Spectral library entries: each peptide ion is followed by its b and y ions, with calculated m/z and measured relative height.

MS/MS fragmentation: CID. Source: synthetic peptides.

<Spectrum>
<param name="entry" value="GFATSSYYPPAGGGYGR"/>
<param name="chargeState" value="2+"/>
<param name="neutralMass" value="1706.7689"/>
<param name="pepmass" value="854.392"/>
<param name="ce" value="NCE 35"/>
<data>
<peak mass_to_charge="276.13" intensity="1" annotation="b3"/>
<peak mass_to_charge="377.18" intensity="1" annotation="b4"/>
<peak mass_to_charge="395.20" intensity="1" annotation="y3"/>
<peak mass_to_charge="416.21" intensity="1" annotation="y9^2"/>
<peak mass_to_charge="452.23" intensity="1" annotation="y4"/>
<peak mass_to_charge="464.21" intensity="1" annotation="b5"/>
<peak mass_to_charge="509.25" intensity="1" annotation="y5"/>
<peak mass_to_charge="551.25" intensity="1" annotation="b6"/>
<peak mass_to_charge="566.27" intensity="4" annotation="y6"/>
<peak mass_to_charge="579.27" intensity="1" annotation="y11^2"/>
<peak mass_to_charge="622.79" intensity="1" annotation="y12^2"/>
<peak mass_to_charge="637.31" intensity="1" annotation="y7"/>
<peak mass_to_charge="666.30" intensity="1" annotation="y13^2"/>
<peak mass_to_charge="714.31" intensity="4" annotation="b7"/>
<peak mass_to_charge="716.83" intensity="1" annotation="y14^2"/>
<peak mass_to_charge="734.36" intensity="4" annotation="y8"/>
<peak mass_to_charge="752.35" intensity="1" annotation="y15^2"/>
<peak mass_to_charge="825.88" intensity="1" annotation="y16^2"/>
<peak mass_to_charge="831.41" intensity="100" annotation="y9"/>
<peak mass_to_charge="877.37" intensity="10" annotation="b8"/>
<peak mass_to_charge="974.43" intensity="1" annotation="b9"/>
<peak mass_to_charge="994.47" intensity="26" annotation="y10"/>
<peak mass_to_charge="1071.48" intensity="1" annotation="b10"/>
<peak mass_to_charge="1142.52" intensity="3" annotation="b11"/>
<peak mass_to_charge="1157.54" intensity="7" annotation="y11"/>
<peak mass_to_charge="1199.54" intensity="1" annotation="b12"/>
<peak mass_to_charge="1244.57" intensity="5" annotation="y12"/>
<peak mass_to_charge="1256.56" intensity="1" annotation="b13"/>
<peak mass_to_charge="1313.58" intensity="1" annotation="b14"/>
<peak mass_to_charge="1331.60" intensity="3" annotation="y13"/>
<peak mass_to_charge="1432.65" intensity="1" annotation="y14"/>
<peak mass_to_charge="1476.64" intensity="1" annotation="b15"/>
<peak mass_to_charge="1503.69" intensity="1" annotation="y15"/>
<peak mass_to_charge="1533.66" intensity="1" annotation="b16"/>
</data>
</Spectrum>

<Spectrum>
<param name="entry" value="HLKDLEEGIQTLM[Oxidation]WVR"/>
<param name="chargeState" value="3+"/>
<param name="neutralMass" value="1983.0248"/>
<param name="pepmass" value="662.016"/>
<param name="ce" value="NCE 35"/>
<data>
<peak mass_to_charge="190.13" intensity="1" annotation="b3^2"/>
<peak mass_to_charge="251.15" intensity="5" annotation="b2"/>
<peak mass_to_charge="274.19" intensity="9" annotation="y2"/>
<peak mass_to_charge="304.15" intensity="4" annotation="y4^2"/>
<peak mass_to_charge="304.18" intensity="4" annotation="b5^2"/>
<peak mass_to_charge="360.70" intensity="6" annotation="y5^2"/>
<peak mass_to_charge="368.70" intensity="4" annotation="b6^2"/>
<peak mass_to_charge="379.25" intensity="6" annotation="b3"/>
<peak mass_to_charge="411.22" intensity="8" annotation="y6^2"/>
<peak mass_to_charge="433.22" intensity="22" annotation="b7^2"/>
<peak mass_to_charge="460.27" intensity="36" annotation="y3"/>
<peak mass_to_charge="461.74" intensity="17" annotation="b8^2"/>
<peak mass_to_charge="475.25" intensity="17" annotation="y7^2"/>
<peak mass_to_charge="494.27" intensity="7" annotation="b4"/>
<peak mass_to_charge="518.28" intensity="89" annotation="b9^2"/>
<peak mass_to_charge="531.79" intensity="10" annotation="y8^2"/>
<peak mass_to_charge="560.30" intensity="9" annotation="y9^2"/>
<peak mass_to_charge="582.31" intensity="72" annotation="b10^2"/>
<peak mass_to_charge="607.30" intensity="68" annotation="y4"/>
<peak mass_to_charge="607.36" intensity="68" annotation="b5"/>
<peak mass_to_charge="624.82" intensity="45" annotation="y10^2"/>
<peak mass_to_charge="632.83" intensity="48" annotation="b11^2"/>
<peak mass_to_charge="689.35" intensity="26" annotation="y11^2"/>
<peak mass_to_charge="689.37" intensity="26" annotation="b12^2"/>
<peak mass_to_charge="720.39" intensity="49" annotation="y5"/>
<peak mass_to_charge="736.40" intensity="18" annotation="b6"/>
<peak mass_to_charge="745.89" intensity="4" annotation="y12^2"/>
<peak mass_to_charge="762.89" intensity="27" annotation="b13^2"/>
<peak mass_to_charge="803.40" intensity="4" annotation="y13^2"/>
<peak mass_to_charge="821.43" intensity="96" annotation="y6"/>
<peak mass_to_charge="855.93" intensity="29" annotation="b14^2"/>
<peak mass_to_charge="865.44" intensity="21" annotation="b7"/>
<peak mass_to_charge="867.45" intensity="21" annotation="y14^2"/>
<peak mass_to_charge="905.46" intensity="86" annotation="b15^2"/>
<peak mass_to_charge="922.46" intensity="16" annotation="b8"/>
<peak mass_to_charge="949.49" intensity="100" annotation="y7"/>
<peak mass_to_charge="1035.55" intensity="37" annotation="b9"/>
<peak mass_to_charge="1062.58" intensity="5" annotation="y8"/>
<peak mass_to_charge="1119.60" intensity="8" annotation="y9"/>
<peak mass_to_charge="1163.61" intensity="8" annotation="b10"/>
<peak mass_to_charge="1248.64" intensity="2" annotation="y10"/>
<peak mass_to_charge="1264.65" intensity="1" annotation="b11"/>
<peak mass_to_charge="1377.68" intensity="1" annotation="y11"/>
<peak mass_to_charge="1377.74" intensity="1" annotation="b12"/>
<peak mass_to_charge="1524.77" intensity="1" annotation="b13"/>
</data>
</Spectrum>

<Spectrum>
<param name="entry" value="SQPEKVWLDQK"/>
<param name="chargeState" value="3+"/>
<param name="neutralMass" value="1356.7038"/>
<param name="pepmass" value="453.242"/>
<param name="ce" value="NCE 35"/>
<data>
<peak mass_to_charge="138.09" intensity="1" annotation="y2^2"/>
<peak mass_to_charge="147.11" intensity="1" annotation="y1"/>
<peak mass_to_charge="195.60" intensity="1" annotation="y3^2"/>
<peak mass_to_charge="216.10" intensity="12" annotation="b2"/>
<peak mass_to_charge="252.14" intensity="1" annotation="y4^2"/>
<peak mass_to_charge="275.17" intensity="2" annotation="y2"/>
<peak mass_to_charge="313.15" intensity="1" annotation="b3"/>
<peak mass_to_charge="335.18" intensity="1" annotation="b6^2"/>
<peak mass_to_charge="345.18" intensity="1" annotation="y5^2"/>
<peak mass_to_charge="390.20" intensity="1" annotation="y3"/>
<peak mass_to_charge="394.72" intensity="1" annotation="y6^2"/>
<peak mass_to_charge="428.22" intensity="1" annotation="b7^2"/>
<peak mass_to_charge="442.19" intensity="2" annotation="b4"/>
<peak mass_to_charge="458.77" intensity="1" annotation="y7^2"/>
<peak mass_to_charge="484.76" intensity="1" annotation="b8^2"/>
<peak mass_to_charge="503.28" intensity="1" annotation="y4"/>
<peak mass_to_charge="523.29" intensity="1" annotation="y8^2"/>
<peak mass_to_charge="542.28" intensity="2" annotation="b9^2"/>
<peak mass_to_charge="570.29" intensity="1" annotation="b5"/>
<peak mass_to_charge="571.81" intensity="100" annotation="y9^2"/>
<peak mass_to_charge="606.31" intensity="1" annotation="b10^2"/>
<peak mass_to_charge="669.36" intensity="1" annotation="b6"/>
<peak mass_to_charge="689.36" intensity="1" annotation="y5"/>
<peak mass_to_charge="788.43" intensity="1" annotation="y6"/>
<peak mass_to_charge="855.44" intensity="1" annotation="b7"/>
<peak mass_to_charge="916.53" intensity="1" annotation="y7"/>
</data>
</Spectrum>

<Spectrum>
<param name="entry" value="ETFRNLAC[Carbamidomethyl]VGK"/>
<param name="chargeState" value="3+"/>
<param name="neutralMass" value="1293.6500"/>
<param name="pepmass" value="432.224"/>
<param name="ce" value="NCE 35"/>
<data>
<peak mass_to_charge="147.11" intensity="1" annotation="y1"/>
<peak mass_to_charge="152.10" intensity="1" annotation="y3^2"/>
<peak mass_to_charge="204.13" intensity="12" annotation="y2"/>
<peak mass_to_charge="231.10" intensity="1" annotation="b2"/>
<peak mass_to_charge="232.12" intensity="5" annotation="y4^2"/>
<peak mass_to_charge="267.64" intensity="8" annotation="b4^2"/>
<peak mass_to_charge="267.64" intensity="8" annotation="y5^2"/>
<peak mass_to_charge="303.20" intensity="6" annotation="y3"/>
<peak mass_to_charge="324.18" intensity="3" annotation="y6^2"/>
<peak mass_to_charge="324.66" intensity="1" annotation="b5^2"/>
<peak mass_to_charge="378.17" intensity="1" annotation="b3"/>
<peak mass_to_charge="381.20" intensity="4" annotation="b6^2"/>
<peak mass_to_charge="381.20" intensity="4" annotation="y7^2"/>
<peak mass_to_charge="416.72" intensity="3" annotation="b7^2"/>
<peak mass_to_charge="459.25" intensity="5" annotation="y8^2"/>
<peak mass_to_charge="463.23" intensity="45" annotation="y4"/>
<peak mass_to_charge="496.73" intensity="1" annotation="b8^2"/>
<peak mass_to_charge="532.79" intensity="6" annotation="y9^2"/>
<peak mass_to_charge="534.27" intensity="100" annotation="b4"/>
<peak mass_to_charge="534.27" intensity="100" annotation="y5"/>
<peak mass_to_charge="546.27" intensity="1" annotation="b9^2"/>
<peak mass_to_charge="574.78" intensity="1" annotation="b10^2"/>
<peak mass_to_charge="583.31" intensity="1" annotation="y10^2"/>
<peak mass_to_charge="647.35" intensity="1" annotation="y6"/>
<peak mass_to_charge="648.31" intensity="1" annotation="b5"/>
<peak mass_to_charge="761.39" intensity="1" annotation="b6"/>
<peak mass_to_charge="761.40" intensity="1" annotation="y7"/>
</data>
</Spectrum>

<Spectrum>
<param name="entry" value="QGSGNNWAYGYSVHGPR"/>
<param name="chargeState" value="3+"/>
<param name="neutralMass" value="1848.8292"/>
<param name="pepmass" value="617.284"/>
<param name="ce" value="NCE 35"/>
<data>
<peak mass_to_charge="175.12" intensity="2" annotation="y1"/>
<peak mass_to_charge="186.09" intensity="1" annotation="b2"/>
<peak mass_to_charge="233.63" intensity="18" annotation="y4^2"/>
<peak mass_to_charge="272.17" intensity="10" annotation="y2"/>
<peak mass_to_charge="273.12" intensity="3" annotation="b3"/>
<peak mass_to_charge="283.16" intensity="6" annotation="y5^2"/>
<peak mass_to_charge="326.68" intensity="26" annotation="y6^2"/>
<peak mass_to_charge="329.19" intensity="61" annotation="y3"/>
<peak mass_to_charge="330.14" intensity="14" annotation="b4"/>
<peak mass_to_charge="408.21" intensity="26" annotation="y7^2"/>
<peak mass_to_charge="436.72" intensity="60" annotation="y8^2"/>
<peak mass_to_charge="444.18" intensity="2" annotation="b5"/>
<peak mass_to_charge="466.25" intensity="56" annotation="y4"/>
<peak mass_to_charge="518.25" intensity="100" annotation="y9^2"/>
<peak mass_to_charge="553.77" intensity="98" annotation="y10^2"/>
<peak mass_to_charge="558.23" intensity="3" annotation="b6"/>
<peak mass_to_charge="565.32" intensity="27" annotation="y5"/>
<peak mass_to_charge="646.81" intensity="94" annotation="y11^2"/>
<peak mass_to_charge="652.35" intensity="48" annotation="y6"/>
<peak mass_to_charge="703.83" intensity="65" annotation="y12^2"/>
<peak mass_to_charge="744.31" intensity="8" annotation="b7"/>
<peak mass_to_charge="760.86" intensity="59" annotation="y13^2"/>
<peak mass_to_charge="761.33" intensity="59" annotation="b14^2"/>
<peak mass_to_charge="789.37" intensity="38" annotation="y14^2"/>
<peak mass_to_charge="789.84" intensity="38" annotation="b15^2"/>
<peak mass_to_charge="815.34" intensity="28" annotation="b8"/>
<peak mass_to_charge="815.42" intensity="28" annotation="y7"/>
<peak mass_to_charge="832.88" intensity="55" annotation="y15^2"/>
<peak mass_to_charge="838.37" intensity="1" annotation="b16^2"/>
<peak mass_to_charge="861.39" intensity="26" annotation="y16^2"/>
<peak mass_to_charge="872.44" intensity="52" annotation="y8"/>
<peak mass_to_charge="978.41" intensity="1" annotation="b9"/>
<peak mass_to_charge="1035.43" intensity="39" annotation="b10"/>
<peak mass_to_charge="1035.50" intensity="39" annotation="y9"/>
<peak mass_to_charge="1106.54" intensity="10" annotation="y10"/>
<peak mass_to_charge="1198.49" intensity="1" annotation="b11"/>
<peak mass_to_charge="1285.52" intensity="1" annotation="b12"/>
<peak mass_to_charge="1292.62" intensity="1" annotation="y11"/>
</data>
</Spectrum>

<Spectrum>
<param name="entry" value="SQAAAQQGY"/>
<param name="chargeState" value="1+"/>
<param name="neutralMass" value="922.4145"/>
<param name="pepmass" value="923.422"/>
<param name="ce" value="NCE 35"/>
<data>
<peak mass_to_charge="287.14" intensity="4" annotation="b3"/>
<peak mass_to_charge="358.17" intensity="6" annotation="b4"/>
<peak mass_to_charge="367.16" intensity="11" annotation="y3"/>
<peak mass_to_charge="429.21" intensity="21" annotation="b5"/>
<peak mass_to_charge="495.22" intensity="30" annotation="y4"/>
<peak mass_to_charge="557.27" intensity="52" annotation="b6"/>
<peak mass_to_charge="566.26" intensity="27" annotation="y5"/>
<peak mass_to_charge="637.29" intensity="21" annotation="y6"/>
<peak mass_to_charge="685.33" intensity="100" annotation="b7"/>
<peak mass_to_charge="708.33" intensity="60" annotation="y7"/>
<peak mass_to_charge="742.35" intensity="47" annotation="b8"/>
<peak mass_to_charge="836.39" intensity="1" annotation="y8"/>
</data>
</Spectrum>

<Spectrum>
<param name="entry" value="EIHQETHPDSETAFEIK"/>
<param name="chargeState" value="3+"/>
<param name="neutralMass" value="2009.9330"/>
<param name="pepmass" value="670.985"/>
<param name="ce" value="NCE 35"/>
<data>
<peak mass_to_charge="190.60" intensity="1" annotation="b3^2"/>
<peak mass_to_charge="195.12" intensity="1" annotation="y3^2"/>
<peak mass_to_charge="243.13" intensity="2" annotation="b2"/>
<peak mass_to_charge="254.63" intensity="1" annotation="b4^2"/>
<peak mass_to_charge="260.20" intensity="33" annotation="y2"/>
<peak mass_to_charge="304.18" intensity="1" annotation="y5^2"/>
<peak mass_to_charge="319.15" intensity="1" annotation="b5^2"/>
<peak mass_to_charge="354.70" intensity="1" annotation="y6^2"/>
<peak mass_to_charge="380.19" intensity="9" annotation="b3"/>
<peak mass_to_charge="389.24" intensity="4" annotation="y3"/>
<peak mass_to_charge="419.22" intensity="1" annotation="y7^2"/>
<peak mass_to_charge="438.20" intensity="6" annotation="b7^2"/>
<peak mass_to_charge="462.74" intensity="2" annotation="y8^2"/>
<peak mass_to_charge="486.73" intensity="2" annotation="b8^2"/>
<peak mass_to_charge="508.25" intensity="3" annotation="b4"/>
<peak mass_to_charge="520.25" intensity="1" annotation="y9^2"/>
<peak mass_to_charge="536.31" intensity="11" annotation="y4"/>
<peak mass_to_charge="544.24" intensity="5" annotation="b9^2"/>
<peak mass_to_charge="568.78" intensity="100" annotation="y10^2"/>
<peak mass_to_charge="587.76" intensity="1" annotation="b10^2"/>
<peak mass_to_charge="607.34" intensity="8" annotation="y5"/>
<peak mass_to_charge="637.29" intensity="31" annotation="b5"/>
<peak mass_to_charge="637.31" intensity="31" annotation="y11^2"/>
<peak mass_to_charge="652.28" intensity="4" annotation="b11^2"/>
<peak mass_to_charge="687.83" intensity="72" annotation="y12^2"/>
<peak mass_to_charge="702.80" intensity="9" annotation="b12^2"/>
<peak mass_to_charge="708.39" intensity="17" annotation="y6"/>
<peak mass_to_charge="738.32" intensity="10" annotation="b13^2"/>
<peak mass_to_charge="738.34" intensity="10" annotation="b6"/>
<peak mass_to_charge="752.35" intensity="39" annotation="y13^2"/>
<peak mass_to_charge="811.86" intensity="10" annotation="b14^2"/>
<peak mass_to_charge="816.38" intensity="83" annotation="y14^2"/>
<peak mass_to_charge="837.44" intensity="6" annotation="y7"/>
<peak mass_to_charge="875.40" intensity="19" annotation="b7"/>
<peak mass_to_charge="876.38" intensity="61" annotation="b15^2"/>
<peak mass_to_charge="884.91" intensity="46" annotation="y15^2"/>
<peak mass_to_charge="924.47" intensity="44" annotation="y8"/>
<peak mass_to_charge="932.92" intensity="8" annotation="b16^2"/>
<peak mass_to_charge="941.45" intensity="1" annotation="y16^2"/>
<peak mass_to_charge="972.45" intensity="1" annotation="b8"/>
<peak mass_to_charge="1039.49" intensity="11" annotation="y9"/>
<peak mass_to_charge="1087.48" intensity="1" annotation="b9"/>
<peak mass_to_charge="1136.55" intensity="53" annotation="y10"/>
<peak mass_to_charge="1174.51" intensity="1" annotation="b10"/>
<peak mass_to_charge="1273.61" intensity="1" annotation="y11"/>
<peak mass_to_charge="1303.55" intensity="1" annotation="b11"/>
<peak mass_to_charge="1374.65" intensity="1" annotation="y12"/>
<peak mass_to_charge="1404.60" intensity="1" annotation="b12"/>
<peak mass_to_charge="1475.64" intensity="1" annotation="b13"/>
<peak mass_to_charge="1503.70" intensity="1" annotation="y13"/>
<peak mass_to_charge="1622.71" intensity="1" annotation="b14"/>
<peak mass_to_charge="1631.75" intensity="1" annotation="y14"/>
</data>
</Spectrum>

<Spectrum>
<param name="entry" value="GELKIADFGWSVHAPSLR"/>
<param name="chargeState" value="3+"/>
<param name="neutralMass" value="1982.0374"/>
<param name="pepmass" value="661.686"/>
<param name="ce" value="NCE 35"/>
<data>
<peak mass_to_charge="214.63" intensity="1" annotation="b4^2"/>
<peak mass_to_charge="271.17" intensity="3" annotation="b5^2"/>
<peak mass_to_charge="272.17" intensity="6" annotation="y5^2"/>
<peak mass_to_charge="288.20" intensity="6" annotation="y2"/>
<peak mass_to_charge="300.16" intensity="7" annotation="b3"/>
<peak mass_to_charge="340.70" intensity="8" annotation="y6^2"/>
<peak mass_to_charge="364.20" intensity="2" annotation="b7^2"/>
<peak mass_to_charge="375.24" intensity="3" annotation="y3"/>
<peak mass_to_charge="390.23" intensity="1" annotation="y7^2"/>
<peak mass_to_charge="428.25" intensity="4" annotation="b4"/>
<peak mass_to_charge="433.75" intensity="7" annotation="y8^2"/>
<peak mass_to_charge="472.29" intensity="34" annotation="y4"/>
<peak mass_to_charge="526.79" intensity="17" annotation="y9^2"/>
<peak mass_to_charge="541.33" intensity="28" annotation="b5"/>
<peak mass_to_charge="543.32" intensity="26" annotation="y5"/>
<peak mass_to_charge="555.30" intensity="13" annotation="y10^2"/>
<peak mass_to_charge="559.29" intensity="5" annotation="b10^2"/>
<peak mass_to_charge="602.80" intensity="9" annotation="b11^2"/>
<peak mass_to_charge="612.37" intensity="16" annotation="b6"/>
<peak mass_to_charge="628.83" intensity="77" annotation="y11^2"/>
<peak mass_to_charge="652.34" intensity="100" annotation="b12^2"/>
<peak mass_to_charge="680.38" intensity="23" annotation="y6"/>
<peak mass_to_charge="686.34" intensity="9" annotation="y12^2"/>
<peak mass_to_charge="720.87" intensity="20" annotation="b13^2"/>
<peak mass_to_charge="721.86" intensity="48" annotation="y13^2"/>
<peak mass_to_charge="727.40" intensity="14" annotation="b7"/>
<peak mass_to_charge="756.39" intensity="11" annotation="b14^2"/>
<peak mass_to_charge="778.40" intensity="56" annotation="y14^2"/>
<peak mass_to_charge="779.45" intensity="47" annotation="y7"/>
<peak mass_to_charge="842.45" intensity="20" annotation="y15^2"/>
<peak mass_to_charge="848.43" intensity="8" annotation="b16^2"/>
<peak mass_to_charge="866.48" intensity="15" annotation="y8"/>
<peak mass_to_charge="874.47" intensity="5" annotation="b8"/>
<peak mass_to_charge="898.99" intensity="4" annotation="y16^2"/>
<peak mass_to_charge="904.97" intensity="12" annotation="b17^2"/>
<peak mass_to_charge="931.49" intensity="9" annotation="b9"/>
<peak mass_to_charge="1052.56" intensity="2" annotation="y9"/>
<peak mass_to_charge="1117.57" intensity="3" annotation="b10"/>
<peak mass_to_charge="1204.60" intensity="5" annotation="b11"/>
<peak mass_to_charge="1303.67" intensity="7" annotation="b12"/>
</data>
</Spectrum>

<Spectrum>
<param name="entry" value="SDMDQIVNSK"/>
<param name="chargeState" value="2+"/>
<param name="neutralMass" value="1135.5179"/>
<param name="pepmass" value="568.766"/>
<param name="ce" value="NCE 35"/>
<data>
<peak mass_to_charge="203.07" intensity="8" annotation="b2"/>
<peak mass_to_charge="234.14" intensity="15" annotation="y2"/>
<peak mass_to_charge="280.67" intensity="1" annotation="y5^2"/>
<peak mass_to_charge="334.11" intensity="6" annotation="b3"/>
<peak mass_to_charge="344.70" intensity="1" annotation="y6^2"/>
<peak mass_to_charge="348.19" intensity="62" annotation="y3"/>
<peak mass_to_charge="402.22" intensity="3" annotation="y7^2"/>
<peak mass_to_charge="447.26" intensity="67" annotation="y4"/>
<peak mass_to_charge="449.13" intensity="14" annotation="b4"/>
<peak mass_to_charge="467.74" intensity="48" annotation="y8^2"/>
<peak mass_to_charge="525.25" intensity="5" annotation="y9^2"/>
<peak mass_to_charge="560.34" intensity="100" annotation="y5"/>
<peak mass_to_charge="577.19" intensity="5" annotation="b5"/>
<peak mass_to_charge="688.40" intensity="24" annotation="y6"/>
<peak mass_to_charge="690.28" intensity="36" annotation="b6"/>
<peak mass_to_charge="789.34" intensity="41" annotation="b7"/>
<peak mass_to_charge="803.43" intensity="37" annotation="y7"/>
<peak mass_to_charge="903.39" intensity="13" annotation="b8"/>
<peak mass_to_charge="934.47" intensity="25" annotation="y8"/>
<peak mass_to_charge="990.42" intensity="5" annotation="b9"/>
<peak mass_to_charge="1049.49" intensity="1" annotation="y9"/>
</data>
</Spectrum>

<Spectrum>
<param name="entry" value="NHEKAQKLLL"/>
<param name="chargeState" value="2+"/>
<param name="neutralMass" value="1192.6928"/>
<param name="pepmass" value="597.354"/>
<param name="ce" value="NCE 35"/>
<data>
<peak mass_to_charge="245.19" intensity="9" annotation="y2"/>
<peak mass_to_charge="252.11" intensity="8" annotation="b2"/>
<peak mass_to_charge="343.23" intensity="1" annotation="y6^2"/>
<peak mass_to_charge="358.27" intensity="1" annotation="y3"/>
<peak mass_to_charge="381.15" intensity="5" annotation="b3"/>
<peak mass_to_charge="407.28" intensity="1" annotation="y7^2"/>
<peak mass_to_charge="418.72" intensity="5" annotation="b7^2"/>
<peak mass_to_charge="471.80" intensity="2" annotation="y8^2"/>
<peak mass_to_charge="475.26" intensity="23" annotation="b8^2"/>
<peak mass_to_charge="486.36" intensity="3" annotation="y4"/>
<peak mass_to_charge="509.25" intensity="8" annotation="b4"/>
<peak mass_to_charge="531.81" intensity="100" annotation="b9^2"/>
<peak mass_to_charge="540.33" intensity="17" annotation="y9^2"/>
<peak mass_to_charge="580.28" intensity="18" annotation="b5"/>
<peak mass_to_charge="614.42" intensity="1" annotation="y5"/>
<peak mass_to_charge="685.46" intensity="2" annotation="y6"/>
<peak mass_to_charge="708.34" intensity="3" annotation="b6"/>
<peak mass_to_charge="813.56" intensity="4" annotation="y7"/>
<peak mass_to_charge="836.44" intensity="4" annotation="b7"/>
<peak mass_to_charge="942.60" intensity="6" annotation="y8"/>
<peak mass_to_charge="949.52" intensity="11" annotation="b8"/>
<peak mass_to_charge="1062.61" intensity="4" annotation="b9"/>
<peak mass_to_charge="1079.66" intensity="1" annotation="y9"/>
</data>
</Spectrum>

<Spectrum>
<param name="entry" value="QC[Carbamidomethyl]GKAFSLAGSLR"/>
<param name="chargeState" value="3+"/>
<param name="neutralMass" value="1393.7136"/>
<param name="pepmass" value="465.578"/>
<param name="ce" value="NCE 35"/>
<data>
<peak mass_to_charge="144.61" intensity="1" annotation="y2^2"/>
<peak mass_to_charge="175.12" intensity="2" annotation="y1"/>
<peak mass_to_charge="188.12" intensity="1" annotation="y3^2"/>
<peak mass_to_charge="216.63" intensity="1" annotation="y4^2"/>
<peak mass_to_charge="252.15" intensity="9" annotation="y5^2"/>
<peak mass_to_charge="273.13" intensity="1" annotation="b5^2"/>
<peak mass_to_charge="288.20" intensity="3" annotation="y2"/>
<peak mass_to_charge="289.10" intensity="3" annotation="b2"/>
<peak mass_to_charge="308.69" intensity="5" annotation="y6^2"/>
<peak mass_to_charge="346.12" intensity="2" annotation="b3"/>
<peak mass_to_charge="346.66" intensity="2" annotation="b6^2"/>
<peak mass_to_charge="352.21" intensity="4" annotation="y7^2"/>
<peak mass_to_charge="375.24" intensity="10" annotation="y3"/>
<peak mass_to_charge="390.18" intensity="3" annotation="b7^2"/>
<peak mass_to_charge="425.74" intensity="1" annotation="y8^2"/>
<peak mass_to_charge="432.26" intensity="100" annotation="y4"/>
<peak mass_to_charge="446.72" intensity="38" annotation="b8^2"/>
<peak mass_to_charge="461.26" intensity="1" annotation="y9^2"/>
<peak mass_to_charge="474.21" intensity="5" annotation="b4"/>
<peak mass_to_charge="482.24" intensity="11" annotation="b9^2"/>
<peak mass_to_charge="503.29" intensity="70" annotation="y5"/>
<peak mass_to_charge="525.31" intensity="1" annotation="y10^2"/>
<peak mass_to_charge="545.25" intensity="2" annotation="b5"/>
<peak mass_to_charge="553.82" intensity="20" annotation="y11^2"/>
<peak mass_to_charge="616.38" intensity="14" annotation="y6"/>
<peak mass_to_charge="633.83" intensity="5" annotation="y12^2"/>
<peak mass_to_charge="692.32" intensity="2" annotation="b6"/>
<peak mass_to_charge="703.41" intensity="8" annotation="y7"/>
<peak mass_to_charge="779.35" intensity="1" annotation="b7"/>
<peak mass_to_charge="850.48" intensity="1" annotation="y8"/>
<peak mass_to_charge="892.43" intensity="1" annotation="b8"/>
<peak mass_to_charge="921.52" intensity="1" annotation="y9"/>
<peak mass_to_charge="1020.49" intensity="1" annotation="b10"/>
<peak mass_to_charge="1107.53" intensity="1" annotation="b11"/>
</data>
</Spectrum>